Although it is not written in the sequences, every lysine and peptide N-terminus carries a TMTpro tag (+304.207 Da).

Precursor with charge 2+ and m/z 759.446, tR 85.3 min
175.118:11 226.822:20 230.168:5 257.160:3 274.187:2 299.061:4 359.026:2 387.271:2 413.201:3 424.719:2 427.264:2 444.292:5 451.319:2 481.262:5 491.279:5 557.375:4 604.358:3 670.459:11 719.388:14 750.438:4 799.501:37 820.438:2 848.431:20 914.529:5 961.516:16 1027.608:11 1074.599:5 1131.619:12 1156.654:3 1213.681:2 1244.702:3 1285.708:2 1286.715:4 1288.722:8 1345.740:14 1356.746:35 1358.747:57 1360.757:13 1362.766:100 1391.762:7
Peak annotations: y1 +R at 175.12 | y2 +V at 274.19 | y3 +I at 387.27 | y4 +G at 444.29 | y5 +I at 557.38 | y6 +I at 670.46 | y7 +E at 799.50 | y8 +D at 914.53 | y9 +L at 1027.61 | y10 +E at 1156.65 | b2 +GE at 491.28 | b3 +L at 604.36 | b4 +D at 719.39 | b5 +E at 848.43 | b6 +I at 961.52 | b7 +I at 1074.60 | b8 +G at 1131.62 | b9 +I at 1244.70 | y2-NH3 at 257.16 | y4-NH3 at 427.26 | a5 at 820.44 | precursor-H2O²⁺ at 750.44
Leading candidate: GELDEIIGIVR (confidence 99%)
Modifications: only the fixed ones
Intensity explained: 39%
Neutral mass: 1516.877 Da
Order not shown by the fragments: none

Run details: Proteins were proteolysed with trypsin. Instrument used: Orbitrap Fusion Lumos.